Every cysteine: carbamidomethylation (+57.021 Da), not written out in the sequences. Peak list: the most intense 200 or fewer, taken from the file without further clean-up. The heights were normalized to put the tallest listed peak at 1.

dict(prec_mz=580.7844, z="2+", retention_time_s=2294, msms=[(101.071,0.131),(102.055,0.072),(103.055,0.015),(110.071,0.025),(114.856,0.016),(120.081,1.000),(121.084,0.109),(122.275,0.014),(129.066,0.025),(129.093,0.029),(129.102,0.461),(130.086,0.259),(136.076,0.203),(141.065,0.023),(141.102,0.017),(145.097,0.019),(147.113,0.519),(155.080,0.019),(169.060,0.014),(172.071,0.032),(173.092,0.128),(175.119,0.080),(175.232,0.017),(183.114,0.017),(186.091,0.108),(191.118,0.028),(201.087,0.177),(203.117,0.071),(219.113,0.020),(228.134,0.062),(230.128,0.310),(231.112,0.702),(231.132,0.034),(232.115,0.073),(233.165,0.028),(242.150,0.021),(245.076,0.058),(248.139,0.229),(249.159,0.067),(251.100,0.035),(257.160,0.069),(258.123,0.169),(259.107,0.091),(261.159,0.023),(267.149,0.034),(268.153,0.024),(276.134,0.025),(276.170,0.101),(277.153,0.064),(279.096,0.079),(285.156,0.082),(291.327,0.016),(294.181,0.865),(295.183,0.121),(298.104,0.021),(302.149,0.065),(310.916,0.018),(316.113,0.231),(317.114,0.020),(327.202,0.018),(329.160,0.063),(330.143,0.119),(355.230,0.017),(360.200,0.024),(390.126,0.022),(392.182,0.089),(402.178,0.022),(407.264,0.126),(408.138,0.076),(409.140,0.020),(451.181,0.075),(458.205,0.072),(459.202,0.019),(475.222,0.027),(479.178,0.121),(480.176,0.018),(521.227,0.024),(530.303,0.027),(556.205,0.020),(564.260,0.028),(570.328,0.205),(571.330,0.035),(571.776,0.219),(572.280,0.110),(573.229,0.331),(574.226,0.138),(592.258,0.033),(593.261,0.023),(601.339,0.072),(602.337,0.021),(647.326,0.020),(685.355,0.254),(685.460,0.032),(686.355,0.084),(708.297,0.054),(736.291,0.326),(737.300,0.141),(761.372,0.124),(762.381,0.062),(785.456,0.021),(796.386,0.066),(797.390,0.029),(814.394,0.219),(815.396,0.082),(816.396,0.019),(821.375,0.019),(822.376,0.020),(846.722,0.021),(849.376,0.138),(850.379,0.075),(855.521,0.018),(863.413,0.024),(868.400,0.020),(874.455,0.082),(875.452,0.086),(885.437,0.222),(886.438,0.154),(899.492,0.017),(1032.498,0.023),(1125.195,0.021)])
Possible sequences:
  QFAEDYIFK, firm
Mods: none
Monoisotopic mass: 1159.5550 Da
Mass error: -0.6 ppm
Source protein: 5'-3' exoribonuclease 2 (XRN2, Q9H0D6)
Protein's organism: Homo sapiens
Fragment ions:
- 101.071: a1
- 102.055: immonium E
- 120.081: immonium F
- 121.084: immonium F iso1
- 129.102: y1-H2O
- 130.086: y1-NH3
- 136.076: immonium Y
- 147.113: y1
- 173.092: int AE-CO
- 191.118: int FA-CO
- 201.087: int AE
- 219.113: int FA
- 233.165: int IF-CO
- 245.076: int ED
- 248.139: a2
- 251.100: int DY-CO
- 258.123: b2-H2O
- 259.107: b2-NH3
- 261.159: int IF
- 276.134: b2
- 276.170: y2-H2O
- 277.153: y2-NH3
- 279.096: int DY
- 294.181: y2
- 295.183: y2 iso1
- 298.104: int AED-H2O
- 316.113: int AED
- 317.114: int AED iso1
- 329.160: b3-H2O
- 330.143: b3-NH3
- 392.182: int DYI
- 407.264: y3
- 408.138: int EDY
- 409.140: int EDY iso1
- 458.205: b4-H2O
- 479.178: int AEDY
- 521.227: int EDYI
- 570.328: y4
- 571.330: y4 iso1
- 571.776: parent-H2O++
- 572.280: parent-H2O++ iso1
- 573.229: b5-H2O
- 685.355: y5
- 686.355: y5 iso1
- 736.291: b6-H2O
- 737.300: b6-H2O iso1
- 796.386: y6-H2O
- 797.390: y6-H2O iso1
- 814.394: y6
- 815.396: y6 iso1
- 816.396: y6 iso2
- 849.376: b7-H2O
- 850.379: b7-H2O iso1
- 868.400: y7-NH3
- 885.437: y7
- 886.438: y7 iso1
- 1032.498: y8

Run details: Source organism: Homo sapiens. Experimental condition: run type: fraction series; strain: HCCLM3; material: cells; health: hepatocellular carcinoma; method: Q Exactive, data-dependent LC-MS/MS. MS2 fragmentation method: HCD.